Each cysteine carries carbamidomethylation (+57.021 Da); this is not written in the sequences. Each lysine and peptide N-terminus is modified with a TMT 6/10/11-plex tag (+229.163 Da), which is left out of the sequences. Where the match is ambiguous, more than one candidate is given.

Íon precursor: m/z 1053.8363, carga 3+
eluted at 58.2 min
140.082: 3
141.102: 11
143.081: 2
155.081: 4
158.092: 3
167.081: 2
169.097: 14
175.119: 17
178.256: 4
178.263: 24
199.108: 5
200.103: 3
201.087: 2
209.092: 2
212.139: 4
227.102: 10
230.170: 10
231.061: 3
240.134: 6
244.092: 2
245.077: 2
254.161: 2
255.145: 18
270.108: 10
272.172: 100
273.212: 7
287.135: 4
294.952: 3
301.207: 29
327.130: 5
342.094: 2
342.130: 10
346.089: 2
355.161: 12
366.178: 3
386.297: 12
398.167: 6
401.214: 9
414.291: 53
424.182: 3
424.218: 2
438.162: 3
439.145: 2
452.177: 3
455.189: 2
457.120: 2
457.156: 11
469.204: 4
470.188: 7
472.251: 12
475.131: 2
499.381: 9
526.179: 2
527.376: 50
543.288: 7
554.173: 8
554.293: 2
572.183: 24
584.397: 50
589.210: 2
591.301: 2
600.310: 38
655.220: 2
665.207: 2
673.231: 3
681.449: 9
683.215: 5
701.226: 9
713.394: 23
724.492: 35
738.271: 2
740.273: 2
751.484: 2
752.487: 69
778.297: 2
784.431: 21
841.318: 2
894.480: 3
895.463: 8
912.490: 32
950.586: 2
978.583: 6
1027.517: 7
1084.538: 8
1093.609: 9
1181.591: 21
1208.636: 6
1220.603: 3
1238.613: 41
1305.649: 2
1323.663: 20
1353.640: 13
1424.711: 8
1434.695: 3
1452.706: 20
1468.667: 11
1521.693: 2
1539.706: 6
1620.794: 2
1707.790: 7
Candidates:
1. ALLGPAPEDDDEPAADDGPGDQALGAAEPR - 99%
Modified residues: only the fixed ones
Formula: C130[13C]4H208N35[15N]O52
Error: +0.9 ppm
Share of listed intensity explained: 91%
Cleavages seen: 27 of 29
Protein: KIF-binding protein (Kifbp, A0A3L7IP50)
Residues: 48-77
Residues the ladder does not order: P7-E8, P13-A14
What each peak is: 141.102: int. PA-CO; 143.081: int. AA; 155.081: int. GP; 158.092: y1-NH3; 169.097: int. PA; 175.119: y1; 199.108: int. PE-CO; 200.103: int. QA; 201.087: int. AE; 209.092: int. PE-H2O; 227.102: int. PE; 230.170: tag ion; 231.061: int. DD; 240.134: int. PAA; 244.092: int. DQ; 245.077: int. ED; 254.161: y2-H2O; 255.145: y2-NH3; 270.108: int. DGP; 272.172: y2; 273.212: a1; 301.207: b1; 327.130: int. DGPG; 342.130: int. PED; 346.089: int. DDD; 355.161: int. PAAD; 386.297: a2; 398.167: int. PGDQ; 401.214: y3; 414.291: b2; 457.156: int. PEDD; 469.204: int. PGDQA; 470.188: int. PAADD; 472.251: y4; 475.131: int. EDDD; 499.381: a3; 527.376: b3; 543.288: y5; 572.183: int. PEDDD; 584.397: b4; 591.301: y12++; 600.310: y6; 681.449: b5; 701.226: int. PEDDDE; 713.394: y7; 724.492: a6; 752.487: b6; 784.431: y8; 894.480: y9-H2O; 895.463: y9-NH3; 912.490: y9; 950.586: a8; 978.583: b8; 1027.517: y10; 1084.538: y11; 1093.609: b9; 1181.591: y12; 1208.636: b10; 1220.603: y13-H2O; 1238.613: y13; 1305.649: b11-H2O; 1323.663: b11; 1353.640: y14; 1424.711: a12; 1434.695: b12-H2O; 1452.706: b12; 1468.667: y15; 1521.693: y16-H2O; 1539.706: y16; 1620.794: b14; 1707.790: y18

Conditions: This sample is of Cricetulus griseus origin. Protease for the digest: trypsin. Acquired on Orbitrap Fusion Lumos with HCD.